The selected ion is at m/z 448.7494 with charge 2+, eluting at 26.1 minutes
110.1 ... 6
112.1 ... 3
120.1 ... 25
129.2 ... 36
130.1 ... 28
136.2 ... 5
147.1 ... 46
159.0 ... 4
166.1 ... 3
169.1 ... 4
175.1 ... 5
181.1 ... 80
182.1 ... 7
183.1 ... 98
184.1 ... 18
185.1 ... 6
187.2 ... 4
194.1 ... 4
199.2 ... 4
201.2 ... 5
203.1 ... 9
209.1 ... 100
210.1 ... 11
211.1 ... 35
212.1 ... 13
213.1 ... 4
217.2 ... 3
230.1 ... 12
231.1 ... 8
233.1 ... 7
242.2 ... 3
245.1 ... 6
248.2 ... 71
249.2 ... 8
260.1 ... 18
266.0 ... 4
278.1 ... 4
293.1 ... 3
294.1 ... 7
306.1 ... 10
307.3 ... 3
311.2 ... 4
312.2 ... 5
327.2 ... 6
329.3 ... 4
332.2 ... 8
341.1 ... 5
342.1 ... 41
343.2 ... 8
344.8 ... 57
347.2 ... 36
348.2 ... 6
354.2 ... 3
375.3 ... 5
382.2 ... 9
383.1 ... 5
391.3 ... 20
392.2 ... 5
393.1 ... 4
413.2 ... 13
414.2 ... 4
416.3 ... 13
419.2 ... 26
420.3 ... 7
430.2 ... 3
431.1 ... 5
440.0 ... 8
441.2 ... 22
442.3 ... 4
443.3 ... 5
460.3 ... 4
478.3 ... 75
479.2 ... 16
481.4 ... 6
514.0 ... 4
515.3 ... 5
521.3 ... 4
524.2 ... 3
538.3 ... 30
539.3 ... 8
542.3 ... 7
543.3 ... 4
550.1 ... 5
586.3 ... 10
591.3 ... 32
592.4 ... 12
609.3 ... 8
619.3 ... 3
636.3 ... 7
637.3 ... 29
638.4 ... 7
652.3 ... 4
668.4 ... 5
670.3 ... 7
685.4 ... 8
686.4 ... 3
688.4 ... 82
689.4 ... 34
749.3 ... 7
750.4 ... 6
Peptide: E(-18.01)PPIMVTK (90%)
Molecular formula: C41H69N9O11S
Theoretical neutral mass: 895.4837 Da
Source protein: Myosin-binding protein C, slow-type (MYBPC1, Q00872)
Protein positions: 339-346
Organism: Homo sapiens
Observed mass: 895.484 Da
Order not shown by the fragments: E1-P2
Peak identities: 209.1 -> b2; 688.4 -> y6; 181.1 -> a2; 478.3 -> y4; 248.2 -> y2; 344.8 -> y6^2+; 147.1 -> y1; 347.2 -> y3; 129.2 -> y1-18; 689.4 -> y6 13C; 591.3 -> y5; 419.2 -> b4; 391.3 -> a4; 479.2 -> y4 13C; 592.4 -> y5 13C; 230.1 -> y2-18; 306.1 -> b3; 440.0 -> p-18^2+; 420.3 -> b4 13C; 670.3 -> y6-18; 460.3 -> y4-18; 329.3 -> y3-18; 278.1 -> a3

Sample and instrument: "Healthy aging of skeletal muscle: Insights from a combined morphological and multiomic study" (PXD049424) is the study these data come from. The origin of the sample is Homo sapiens. Recorded for this sample: material: skeletal muscle biopsy; clinical group: healthy (no neuromuscular disorder); extract: whole tissue protein lysate, tryptic digest. Proteolytic enzyme: trypsin. Mass spectrometer Orbitrap Fusion Lumos, fragmentation HCD. MS2 resolution: low (0.5 m/z tolerance).